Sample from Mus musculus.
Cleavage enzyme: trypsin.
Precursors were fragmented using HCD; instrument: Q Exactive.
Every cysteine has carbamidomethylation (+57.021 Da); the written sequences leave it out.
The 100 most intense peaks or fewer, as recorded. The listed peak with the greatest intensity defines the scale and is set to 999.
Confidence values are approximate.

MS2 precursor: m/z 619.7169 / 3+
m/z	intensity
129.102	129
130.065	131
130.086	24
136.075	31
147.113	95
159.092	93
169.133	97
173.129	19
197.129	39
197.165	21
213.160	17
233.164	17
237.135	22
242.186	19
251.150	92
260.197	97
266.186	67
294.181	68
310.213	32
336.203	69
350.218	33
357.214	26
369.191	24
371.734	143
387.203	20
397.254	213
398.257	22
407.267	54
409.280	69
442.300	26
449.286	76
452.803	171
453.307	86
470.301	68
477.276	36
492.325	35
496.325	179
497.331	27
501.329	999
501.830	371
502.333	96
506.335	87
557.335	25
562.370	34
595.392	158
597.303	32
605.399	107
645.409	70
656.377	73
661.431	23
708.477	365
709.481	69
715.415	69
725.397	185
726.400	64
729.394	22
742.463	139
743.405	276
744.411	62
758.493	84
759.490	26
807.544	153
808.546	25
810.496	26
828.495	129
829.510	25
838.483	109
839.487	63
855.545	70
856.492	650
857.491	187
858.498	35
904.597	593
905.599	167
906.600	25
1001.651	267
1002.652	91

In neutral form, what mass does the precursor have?
Result 1856.129 Da; calc: (m/z − 1.00728) × 3.

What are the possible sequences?
KLDLWSLPPVLVVHLK
Certainty: confident, 99%

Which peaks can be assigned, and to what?
147.113,y1
260.197,y2
397.254,y3
496.325,y4
595.392,y5
708.477,y6
807.544,y7
904.597,y8
452.803,y8 2+
1001.651,y9
501.329,y9 2+
242.186,b2
357.214,b3
470.301,b4
656.377,b5
743.405,b6
856.492,b7
477.276,b8 2+
129.102,y1-H2O
130.086,y1-NH3
725.397,b6-H2O
838.483,b7-H2O
442.300,a4
715.415,a6
828.495,a7
169.133,int. PV-CO
197.129,int. PV
213.160,int. VL
237.135,int. VH
251.150,int. HL
294.181,int. PPV
310.213,int. PVL
336.203,int. VVH
350.218,int. VHL
369.191,int. LWS-H2O
387.203,int. LWS
407.267,int. LPPV
409.280,int. PVLV
449.286,int. LVVH
506.335,int. PPVLV
605.399,int. PPVLVV
645.409,int. PVLVVH
159.092,Imm-W
398.257,y3 iso1
453.307,y8 2+ iso1
497.331,y4 iso1
501.830,y9 2+ iso1
502.333,y9 2+ iso2
709.481,y6 iso1
726.400,b6-H2O iso1
744.411,b6 iso1
808.546,y7 iso1
839.487,b7-H2O iso1
857.491,b7 iso1
858.498,b7 iso2
905.599,y8 iso1
906.600,y8 iso2
1002.652,y9 iso1

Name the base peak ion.
m/z 501.329, ion y9 2+, the last 9 residues (PPVLVVHLK), charge 2+.

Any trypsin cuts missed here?
Yes, 1; the enzyme did not cut after K1.

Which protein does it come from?
Ubiquitin carboxyl-terminal hydrolase 15 (Usp15, Q8R5H1), residues 821 to 836.

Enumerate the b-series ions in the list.
b2, b3, b4, b5, b6, b7 and b8.